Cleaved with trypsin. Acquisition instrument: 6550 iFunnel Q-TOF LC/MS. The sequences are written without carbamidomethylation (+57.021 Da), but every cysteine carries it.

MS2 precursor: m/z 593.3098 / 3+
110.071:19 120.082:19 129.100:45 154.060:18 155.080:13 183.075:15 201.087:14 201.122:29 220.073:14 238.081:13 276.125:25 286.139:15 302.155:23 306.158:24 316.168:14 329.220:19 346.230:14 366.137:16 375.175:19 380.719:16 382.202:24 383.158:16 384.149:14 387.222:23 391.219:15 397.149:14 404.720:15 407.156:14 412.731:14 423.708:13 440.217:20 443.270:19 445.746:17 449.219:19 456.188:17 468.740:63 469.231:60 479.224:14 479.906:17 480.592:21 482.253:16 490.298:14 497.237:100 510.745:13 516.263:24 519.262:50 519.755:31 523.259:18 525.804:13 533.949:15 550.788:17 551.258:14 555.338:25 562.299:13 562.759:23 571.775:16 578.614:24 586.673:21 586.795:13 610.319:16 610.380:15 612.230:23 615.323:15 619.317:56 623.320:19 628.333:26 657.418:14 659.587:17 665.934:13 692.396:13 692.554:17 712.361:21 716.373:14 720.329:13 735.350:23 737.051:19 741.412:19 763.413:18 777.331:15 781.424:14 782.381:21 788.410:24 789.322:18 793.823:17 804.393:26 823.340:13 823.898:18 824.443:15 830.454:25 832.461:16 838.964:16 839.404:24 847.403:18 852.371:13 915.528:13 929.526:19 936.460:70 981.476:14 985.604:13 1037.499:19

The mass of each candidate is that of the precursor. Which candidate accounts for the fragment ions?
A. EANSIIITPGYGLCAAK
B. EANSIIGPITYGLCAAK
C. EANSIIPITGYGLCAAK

The answer is A. Match counts for b and y ions: 12 for A, 6 for B and 7 for C.

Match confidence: 99%
Marked peaks: b_5-H2O = 497.237, y_9 = 936.460, y_9²⁺ = 468.740, y_6 = 619.317, y_10²⁺ = 519.262, y_2-NH3 = 201.122, b_6 = 628.333, y_8 = 839.404, y_7 = 782.381, y_4 = 449.219, y_10 = 1037.499, b_7 = 741.412, b_6-H2O = 610.319, b_2-H2O = 183.075, b_8-H2O = 824.443, b_2 = 201.087, b_4-H2O = 384.149, y_10-NH3²⁺ = 510.745, y_5 = 562.299